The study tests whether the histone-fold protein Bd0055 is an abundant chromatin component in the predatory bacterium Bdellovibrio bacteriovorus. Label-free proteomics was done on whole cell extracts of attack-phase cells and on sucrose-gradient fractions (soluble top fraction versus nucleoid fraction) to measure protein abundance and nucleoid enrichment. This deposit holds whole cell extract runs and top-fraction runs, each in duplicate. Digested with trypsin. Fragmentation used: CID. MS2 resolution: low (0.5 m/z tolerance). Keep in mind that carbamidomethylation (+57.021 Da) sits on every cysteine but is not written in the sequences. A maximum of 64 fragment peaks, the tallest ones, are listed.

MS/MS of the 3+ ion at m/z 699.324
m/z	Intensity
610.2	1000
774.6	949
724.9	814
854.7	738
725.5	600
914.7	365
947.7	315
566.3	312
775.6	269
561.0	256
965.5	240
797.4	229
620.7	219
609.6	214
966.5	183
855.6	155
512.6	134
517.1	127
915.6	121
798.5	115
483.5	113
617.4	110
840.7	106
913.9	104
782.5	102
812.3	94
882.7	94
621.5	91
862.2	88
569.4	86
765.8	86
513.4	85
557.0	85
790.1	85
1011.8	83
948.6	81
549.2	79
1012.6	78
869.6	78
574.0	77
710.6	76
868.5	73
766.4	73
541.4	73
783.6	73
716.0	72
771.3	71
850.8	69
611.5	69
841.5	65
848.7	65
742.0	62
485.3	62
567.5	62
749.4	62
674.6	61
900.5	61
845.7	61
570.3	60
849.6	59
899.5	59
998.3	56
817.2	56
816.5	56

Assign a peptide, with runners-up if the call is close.
1. SDWCVTGGSSGGYGALHLGSK (prob. 0.99)

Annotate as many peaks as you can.
541.4 (y5), 549.2 (b4), 574.0 (y12++), 617.4 (y13++), 674.6 (y15++), 724.9 (y16++), 725.5 (y7), 749.4 (b6), 774.6 (y17++), 782.5 (y8), 854.7 (y18++), 947.7 (y19++)

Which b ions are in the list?
b4 and b6.

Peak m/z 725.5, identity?
The signal at m/z 725.5 corresponds to y7, namely the last 7 residues (ALHLGSK), charge 1+.